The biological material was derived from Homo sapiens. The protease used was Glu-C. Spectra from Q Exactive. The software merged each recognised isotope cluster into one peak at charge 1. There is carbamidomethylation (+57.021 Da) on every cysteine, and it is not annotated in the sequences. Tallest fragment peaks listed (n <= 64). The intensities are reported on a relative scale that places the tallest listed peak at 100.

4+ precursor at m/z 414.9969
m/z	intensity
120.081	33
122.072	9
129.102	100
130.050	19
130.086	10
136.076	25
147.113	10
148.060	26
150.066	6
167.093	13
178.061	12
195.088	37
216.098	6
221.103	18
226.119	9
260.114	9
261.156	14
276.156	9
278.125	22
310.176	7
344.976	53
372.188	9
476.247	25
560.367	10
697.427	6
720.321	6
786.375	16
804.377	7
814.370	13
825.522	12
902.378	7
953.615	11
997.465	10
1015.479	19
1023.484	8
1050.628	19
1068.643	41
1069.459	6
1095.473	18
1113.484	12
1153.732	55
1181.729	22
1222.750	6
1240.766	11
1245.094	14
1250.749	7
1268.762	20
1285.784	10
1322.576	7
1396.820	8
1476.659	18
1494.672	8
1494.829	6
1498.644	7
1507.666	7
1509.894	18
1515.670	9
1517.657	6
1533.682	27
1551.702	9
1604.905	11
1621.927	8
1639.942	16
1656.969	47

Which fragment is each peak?
147.11 y1
261.16 y2
476.25 y4
1509.89 y12
560.37 b4
697.43 b5
825.52 b6
953.62 b7
1068.64 b8
1181.73 b9
1268.76 b10
1396.82 b11
129.10 y1-H2O
130.09 y1-NH3
372.19 y3-NH3
1050.63 b8-H2O
1250.75 b10-H2O
1153.73 a9
1240.77 a10
1656.97 precursor
120.08 imm(F)

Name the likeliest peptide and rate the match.
FKRKHKKDISQNK
Est. probability: 0.99

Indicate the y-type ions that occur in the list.
y1, y2, y4 and y12.

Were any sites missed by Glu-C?
None.